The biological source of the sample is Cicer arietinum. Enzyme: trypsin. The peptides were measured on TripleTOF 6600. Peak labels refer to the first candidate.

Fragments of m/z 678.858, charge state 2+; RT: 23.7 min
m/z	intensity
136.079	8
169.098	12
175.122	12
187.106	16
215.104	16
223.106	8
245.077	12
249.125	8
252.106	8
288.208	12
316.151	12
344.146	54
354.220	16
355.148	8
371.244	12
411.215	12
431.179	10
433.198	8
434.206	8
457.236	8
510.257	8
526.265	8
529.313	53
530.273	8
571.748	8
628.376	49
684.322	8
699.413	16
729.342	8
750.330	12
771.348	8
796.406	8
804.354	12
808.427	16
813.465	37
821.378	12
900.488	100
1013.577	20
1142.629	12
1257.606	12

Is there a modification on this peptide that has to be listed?
None to report.

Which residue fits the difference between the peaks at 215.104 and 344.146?
The interval measures 129.042 and matches glutamate (E), residue mass 129.043.

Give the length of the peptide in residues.
13 residues.

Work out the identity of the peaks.
175.122 [y1]; 371.244 [y3]; 529.313 [y5]; 628.376 [y6]; 699.413 [y7]; 813.465 [y8]; 900.488 [y9]; 1013.577 [y10]; 1142.629 [y11]; 215.104 [b2]; 344.146 [b3]; 457.236 [b4]; 729.342 [b7]; 354.220 [y3-NH3]; 187.106 [a2]; 316.151 [a3]; 169.098 [int(AP)]; 245.077 [int(DE)]

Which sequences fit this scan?
1. VDEISNAVSAPVR | very high

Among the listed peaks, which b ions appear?
b2, b3, b4 and b7.

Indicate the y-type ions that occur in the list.
y1, y3, y5, y6, y7, y8, y9, y10 and y11.

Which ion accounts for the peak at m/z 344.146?
The peak at m/z 344.146 is b3: the first 3 residues (VDE), charge 1+.